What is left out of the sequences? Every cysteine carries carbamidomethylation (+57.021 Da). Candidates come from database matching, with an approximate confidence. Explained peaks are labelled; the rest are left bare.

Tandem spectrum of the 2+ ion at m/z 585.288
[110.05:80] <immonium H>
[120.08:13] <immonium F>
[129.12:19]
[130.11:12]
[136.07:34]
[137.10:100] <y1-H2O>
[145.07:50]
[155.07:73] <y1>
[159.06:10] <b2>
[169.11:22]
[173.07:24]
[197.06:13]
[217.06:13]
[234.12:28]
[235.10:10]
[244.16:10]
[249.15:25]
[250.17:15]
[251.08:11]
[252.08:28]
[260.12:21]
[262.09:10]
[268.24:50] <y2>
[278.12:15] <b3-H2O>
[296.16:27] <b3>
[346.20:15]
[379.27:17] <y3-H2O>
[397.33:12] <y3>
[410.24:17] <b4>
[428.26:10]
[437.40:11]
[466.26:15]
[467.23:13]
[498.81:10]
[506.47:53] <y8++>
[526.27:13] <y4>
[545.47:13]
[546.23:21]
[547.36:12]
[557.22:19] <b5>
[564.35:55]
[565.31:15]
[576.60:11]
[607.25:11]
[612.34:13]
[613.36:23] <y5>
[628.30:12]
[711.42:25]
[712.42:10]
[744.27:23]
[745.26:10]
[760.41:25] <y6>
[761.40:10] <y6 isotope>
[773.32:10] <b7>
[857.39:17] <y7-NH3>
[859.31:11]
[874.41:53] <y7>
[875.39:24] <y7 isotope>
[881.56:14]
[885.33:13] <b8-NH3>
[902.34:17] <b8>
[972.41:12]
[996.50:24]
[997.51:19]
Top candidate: GTHNFSEELK[Label:13C(6)15N(2)]
Est. probability: 0.99
Modified residues: a heavy SILAC label on K10
Formula: C44[13C]6H76N12[15N]2O18
Monoisotopic mass: 1168.5604 Da
Species: Homo sapiens
Measured neutral mass: 1168.561 Da
Order not shown by the fragments: G1-T2

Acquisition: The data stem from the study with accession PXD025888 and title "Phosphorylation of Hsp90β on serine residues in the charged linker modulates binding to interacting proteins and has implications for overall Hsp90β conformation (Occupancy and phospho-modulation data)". The sample derives from Homo sapiens. The experiment used Orbitrap Fusion as its mass spectrometer. Low-resolution MS/MS; allow 0.5 m/z on fragment masses.